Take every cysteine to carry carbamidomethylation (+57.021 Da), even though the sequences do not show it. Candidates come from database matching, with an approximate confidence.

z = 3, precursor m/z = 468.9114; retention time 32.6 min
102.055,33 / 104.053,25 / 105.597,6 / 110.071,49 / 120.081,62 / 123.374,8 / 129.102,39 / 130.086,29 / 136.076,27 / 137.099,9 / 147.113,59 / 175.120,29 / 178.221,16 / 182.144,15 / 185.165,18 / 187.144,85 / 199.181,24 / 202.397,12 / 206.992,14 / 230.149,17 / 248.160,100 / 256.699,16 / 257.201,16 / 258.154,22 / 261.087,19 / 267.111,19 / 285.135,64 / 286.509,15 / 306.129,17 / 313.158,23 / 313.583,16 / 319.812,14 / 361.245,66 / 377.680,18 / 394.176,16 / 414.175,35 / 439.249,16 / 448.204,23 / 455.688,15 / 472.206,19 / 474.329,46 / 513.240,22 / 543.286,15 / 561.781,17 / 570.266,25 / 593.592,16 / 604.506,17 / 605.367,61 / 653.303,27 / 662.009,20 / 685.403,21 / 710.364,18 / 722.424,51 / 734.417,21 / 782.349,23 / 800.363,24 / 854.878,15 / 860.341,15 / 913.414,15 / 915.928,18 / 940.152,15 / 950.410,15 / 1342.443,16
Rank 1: FHEVGTEMIITK (0.99)
Precursor mass error: +0.3 ppm
Measured neutral mass: 1403.712 Da
Residues whose order the peaks leave open: F1-H2
Peak identities:
102.055 → imm. E
104.053 → imm. M
110.071 → imm. H
120.081 → imm. F
129.102 → y1-18
130.086 → y1-17
147.113 → y1
230.149 → y2-18
248.160 → y2
267.111 → int. HE
285.135 → b2
361.245 → y3
414.175 → b3
474.329 → y4
513.240 → b4
570.266 → b5
605.367 → y5
653.303 → b6-18
734.417 → y6
782.349 → b7-18
800.363 → b7

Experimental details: Fragmented using HCD. The peptides are synthetic standards.